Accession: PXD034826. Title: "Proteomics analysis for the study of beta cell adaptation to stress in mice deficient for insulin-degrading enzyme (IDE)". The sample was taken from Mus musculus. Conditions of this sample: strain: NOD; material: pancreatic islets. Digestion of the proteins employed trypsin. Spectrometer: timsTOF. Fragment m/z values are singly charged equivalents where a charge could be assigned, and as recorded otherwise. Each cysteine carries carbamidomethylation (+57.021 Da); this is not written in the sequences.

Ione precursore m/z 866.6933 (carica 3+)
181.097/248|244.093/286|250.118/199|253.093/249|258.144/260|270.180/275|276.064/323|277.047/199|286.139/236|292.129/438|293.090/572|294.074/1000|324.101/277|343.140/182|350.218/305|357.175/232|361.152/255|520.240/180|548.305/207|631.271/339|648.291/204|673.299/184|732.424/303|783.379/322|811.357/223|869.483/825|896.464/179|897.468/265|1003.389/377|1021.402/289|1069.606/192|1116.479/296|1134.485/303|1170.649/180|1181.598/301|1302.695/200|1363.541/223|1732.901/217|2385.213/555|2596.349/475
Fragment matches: y2 +CN 293.090, b3 +GIV 270.180, b6 +DQC 673.299, b9 +CTS 1021.402, b10 +I 1134.485, y2-NH3 276.064, b9-H2O 1003.389, b10-H2O 1116.479, b12-H2O 1363.541, internal SIC-H2O 343.140, internal SIC 361.152
Peptide: GIVDQCCTSICSLYQLEN(deam)YCN
Estimated probability: 30%
Not ruled out: GIVDQCCTSICSLYQLENYCN(deam) (prob. 30%); GIVDQCCTSICSLYQ(deam)LENYCN (prob. 15%); GIVDQCCTSICSLYQLENYCN selected as M+1 (prob. 10%)